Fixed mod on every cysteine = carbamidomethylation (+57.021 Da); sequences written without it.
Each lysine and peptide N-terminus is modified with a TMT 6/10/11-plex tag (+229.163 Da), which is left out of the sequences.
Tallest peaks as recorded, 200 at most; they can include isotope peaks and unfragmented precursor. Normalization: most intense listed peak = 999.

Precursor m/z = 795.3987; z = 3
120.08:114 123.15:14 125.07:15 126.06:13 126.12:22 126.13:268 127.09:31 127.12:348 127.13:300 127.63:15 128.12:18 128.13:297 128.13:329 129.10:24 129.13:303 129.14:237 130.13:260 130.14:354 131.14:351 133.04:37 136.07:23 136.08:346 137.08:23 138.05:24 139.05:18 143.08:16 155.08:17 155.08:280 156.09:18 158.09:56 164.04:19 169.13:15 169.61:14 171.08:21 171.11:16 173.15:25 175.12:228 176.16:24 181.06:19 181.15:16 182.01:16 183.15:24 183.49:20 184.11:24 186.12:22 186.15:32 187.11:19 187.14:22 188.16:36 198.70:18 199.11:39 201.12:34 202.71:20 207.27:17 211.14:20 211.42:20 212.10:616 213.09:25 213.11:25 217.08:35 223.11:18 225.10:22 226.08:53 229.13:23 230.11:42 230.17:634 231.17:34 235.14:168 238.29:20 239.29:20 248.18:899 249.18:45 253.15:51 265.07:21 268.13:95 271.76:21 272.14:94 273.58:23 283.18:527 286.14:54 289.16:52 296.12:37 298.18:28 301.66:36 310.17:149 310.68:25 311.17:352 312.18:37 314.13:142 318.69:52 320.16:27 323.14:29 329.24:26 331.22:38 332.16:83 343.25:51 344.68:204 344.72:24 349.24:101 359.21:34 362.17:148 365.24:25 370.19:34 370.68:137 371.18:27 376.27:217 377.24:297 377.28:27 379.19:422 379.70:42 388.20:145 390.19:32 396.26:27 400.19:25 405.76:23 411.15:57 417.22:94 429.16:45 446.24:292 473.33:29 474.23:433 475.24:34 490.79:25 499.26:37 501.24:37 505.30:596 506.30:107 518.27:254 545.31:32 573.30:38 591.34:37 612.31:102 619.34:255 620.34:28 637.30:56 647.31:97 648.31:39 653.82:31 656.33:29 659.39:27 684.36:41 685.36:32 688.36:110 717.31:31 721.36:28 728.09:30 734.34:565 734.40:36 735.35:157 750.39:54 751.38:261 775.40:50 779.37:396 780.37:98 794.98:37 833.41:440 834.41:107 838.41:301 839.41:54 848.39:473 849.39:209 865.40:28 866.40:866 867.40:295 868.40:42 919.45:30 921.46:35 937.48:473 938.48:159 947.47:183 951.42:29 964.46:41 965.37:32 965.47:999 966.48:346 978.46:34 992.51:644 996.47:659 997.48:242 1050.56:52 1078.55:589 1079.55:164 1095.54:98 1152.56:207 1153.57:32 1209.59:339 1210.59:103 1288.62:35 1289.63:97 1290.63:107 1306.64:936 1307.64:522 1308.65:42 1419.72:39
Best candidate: FQNCSVLPGGVYVSETQNR
ID confidence: secure, 99%
Could also be: nothing close
Mods: only the fixed ones
Precursor mass error: -2.1 ppm
Bond coverage: 18 of 18
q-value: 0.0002
Precursor neutral mass: 2383.174 Da
Explained peaks: 175.12 (y1+), 289.16 (y2+), 417.22 (y3+), 518.27 (y4+), 647.31 (y5+), 734.34 (y6+), 833.41 (y7+), 996.47 (y8+), 1095.54 (y9+), 1152.56 (y10+), 1209.59 (y11+), 1306.64 (y12+), 653.82 (y12++), 1419.72 (y13+), 377.24 (b1+), 505.30 (b2+), 619.34 (b3+), 779.37 (b4+), 866.40 (b5+), 965.47 (b6+), 1078.55 (b7+), 158.09 (y1-NH3+), 272.14 (y2-NH3+), 400.19 (y3-NH3+), 501.24 (y4-NH3+), 717.31 (y6-NH3+), 978.46 (y8-H2O+), 1288.62 (y12-H2O+), 848.39 (b5-H2O+), 947.47 (b6-H2O+), 349.24 (a1+), 591.34 (a3+), 751.38 (a4+), 838.41 (a5+), 937.48 (a6+), 1050.56 (a7+), 127.09 (internal PG-CO), 155.08 (internal PG), 183.15 (internal LP-CO), 187.11 (internal SV), 211.14 (internal LP), 212.10 (internal PGG), 217.08 (internal SE), 230.11 (internal TQ), 311.17 (internal PGGV), 320.16 (internal GVY), 474.23 (internal PGGVY), 573.30 (internal PGGVYV), 120.08 (imm. F), 133.04 (imm. C(cam)), 136.08 (imm. Y), 230.17 (intact tag), 126.12 (reporter), 126.13 (reporter), 127.12 (reporter), 127.13 (reporter), 128.12 (reporter), 128.13 (reporter), 128.13 (reporter), 129.13 (reporter), 129.14 (reporter), 130.13 (reporter), 130.14 (reporter), 131.14 (reporter), 137.08 (imm. Y M+1), 213.11 (internal PGG M+1), 231.17 (intact tag M+1), 312.18 (internal PGGV M+1), 475.24 (internal PGGVY M+1), 506.30 (b2+ M+1), 648.31 (y5+ M+1), 735.35 (y6+ M+1), 780.37 (b4+ M+1), 834.41 (y7+ M+1), 839.41 (a5+ M+1), 849.39 (b5-H2O+ M+1), 867.40 (b5+ M+1), 868.40 (b5+ M+2), 938.48 (a6+ M+1), 966.48 (b6+ M+1), 997.48 (y8+ M+1), 1079.55 (b7+ M+1), 1153.57 (y10+ M+1), 1210.59 (y11+ M+1), 1307.64 (y12+ M+1), 1308.65 (y12+ M+2)

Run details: The biological source of the sample is Homo sapiens. The sample: material: lung tissue; clinical group: never-smoker lung adenocarcinoma without EGFR or ALK alteration; extract: tryptic peptides, high-pH reversed-phase fraction, global proteome; fraction: 3. Enzyme used for proteolysis: trypsin. Tandem mass spectra were obtained on Q Exactive by means of HCD fragmentation.